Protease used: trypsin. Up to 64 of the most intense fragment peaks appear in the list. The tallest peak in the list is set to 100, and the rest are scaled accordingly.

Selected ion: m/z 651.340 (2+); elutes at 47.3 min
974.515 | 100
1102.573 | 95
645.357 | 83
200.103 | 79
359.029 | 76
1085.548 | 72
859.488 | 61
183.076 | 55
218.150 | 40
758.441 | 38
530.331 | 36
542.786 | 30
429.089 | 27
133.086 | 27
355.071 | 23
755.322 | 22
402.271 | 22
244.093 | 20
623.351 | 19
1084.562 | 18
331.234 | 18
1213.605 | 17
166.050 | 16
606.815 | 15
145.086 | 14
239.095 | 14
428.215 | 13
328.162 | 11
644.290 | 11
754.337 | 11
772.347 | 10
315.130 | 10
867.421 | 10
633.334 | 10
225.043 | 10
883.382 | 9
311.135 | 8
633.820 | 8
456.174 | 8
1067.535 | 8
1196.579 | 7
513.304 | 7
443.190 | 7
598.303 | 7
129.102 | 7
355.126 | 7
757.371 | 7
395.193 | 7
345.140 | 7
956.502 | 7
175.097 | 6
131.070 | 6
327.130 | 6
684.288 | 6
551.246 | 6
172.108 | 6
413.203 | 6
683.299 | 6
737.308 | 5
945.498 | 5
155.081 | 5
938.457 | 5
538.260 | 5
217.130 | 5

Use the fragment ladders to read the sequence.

Neutral mass 1300.665 Da (precursor m/z 651.340, 2+).

y ladder (C-terminus first), start = water + proton (19.018):
y2 218.150: +199.132 = a gap that could be A + K
y3 331.234: +113.084 = L/I
y4 402.271: +71.037 = A
y5 530.331: +128.060 = Q
y6 645.357: +115.026 = D
y7 758.441: +113.084 = L/I
y8 859.488: +101.047 = T
y9 974.515: +115.027 = D
y10 1102.573: +128.058 = Q
Last y -> MH+ (whole peptide): 199.10 = a gap that could be A + Q

Reading from the N-terminal end, the b series starts at a proton (1.007):
b2 200.103: +199.096 = a gap that could be A + Q
b3 328.162: +128.059 = Q
b4 443.190: +115.028 = D
b? 772.347: +329.157 = an unread stretch

What the steps support is <199.096>QDTLDQAL<199.132>; they leave the rest open. Mass does not tell L from I, so L stands for either.

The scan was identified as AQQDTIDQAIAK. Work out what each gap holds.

AQ weighs 199.096, for the gap of 199.096.
AK weighs 199.132, for the gap of 199.132.
Its calculated mass is 1300.662 Da, and the precursor gives 1300.665.

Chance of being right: 99%
Interpreted peaks:
- 129.102: y1-H2O
- 172.108: a2
- 183.076: b2-NH3
- 200.103: b2
- 218.150: y2
- 244.093: int. QD
- 311.135: b3-NH3
- 315.130: int. DQA
- 327.130: int. QDT-H2O
- 328.162: b3
- 331.234: y3
- 345.140: int. QDT
- 402.271: y4
- 428.215: int. IDQA
- 443.190: b4
- 513.304: y5-NH3
- 530.331: y5
- 542.786: y10-H2O++
- 606.815: y11-H2O++
- 645.357: y6
- 754.337: b7-H2O
- 755.322: b7-NH3
- 758.441: y7
- 772.347: b7
- 859.488: y8
- 883.382: b8-NH3
- 956.502: y9-H2O
- 974.515: y9
- 1084.562: y10-H2O
- 1085.548: y10-NH3
- 1102.573: y10
- 1213.605: y11-NH3